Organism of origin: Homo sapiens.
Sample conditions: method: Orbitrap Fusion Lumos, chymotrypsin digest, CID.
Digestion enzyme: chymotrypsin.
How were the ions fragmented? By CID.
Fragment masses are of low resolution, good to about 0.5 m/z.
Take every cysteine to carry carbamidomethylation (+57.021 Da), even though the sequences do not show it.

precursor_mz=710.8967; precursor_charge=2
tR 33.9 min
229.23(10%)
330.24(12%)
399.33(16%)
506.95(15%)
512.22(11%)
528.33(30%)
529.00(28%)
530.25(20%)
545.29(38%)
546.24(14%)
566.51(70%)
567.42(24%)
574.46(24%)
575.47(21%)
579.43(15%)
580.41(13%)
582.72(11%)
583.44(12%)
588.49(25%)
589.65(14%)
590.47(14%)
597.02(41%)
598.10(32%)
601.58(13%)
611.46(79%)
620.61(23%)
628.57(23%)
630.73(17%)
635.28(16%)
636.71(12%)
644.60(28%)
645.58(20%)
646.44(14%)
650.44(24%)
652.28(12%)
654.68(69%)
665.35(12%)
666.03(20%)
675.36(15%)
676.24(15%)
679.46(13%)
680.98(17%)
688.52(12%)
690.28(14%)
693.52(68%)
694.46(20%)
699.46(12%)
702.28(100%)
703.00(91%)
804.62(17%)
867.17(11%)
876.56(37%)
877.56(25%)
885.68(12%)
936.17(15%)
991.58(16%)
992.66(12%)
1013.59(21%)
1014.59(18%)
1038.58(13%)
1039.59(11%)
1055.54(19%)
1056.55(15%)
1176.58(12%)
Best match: CLRDVVVGRHPL
Certainty: 99%
Modifications: only the fixed ones | Theoretical neutral mass: 1419.7769 Da | Bond coverage: 6 of 11 | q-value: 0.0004 | Observed mass: 1419.779 Da
Fragment assignments:
229.23  y2+
528.33  b4-NH3+ or b9++
545.29  b4+
546.24  b4+ iso1
574.46  y10++
579.43  y5+
597.02  b10++
702.28  precursor-H2O++
876.56  y8+
877.56  y8+ iso1
991.58  y9+
992.66  y9+ iso1
1038.58  b9-NH3+
1055.54  b9+
1056.55  b9+ iso1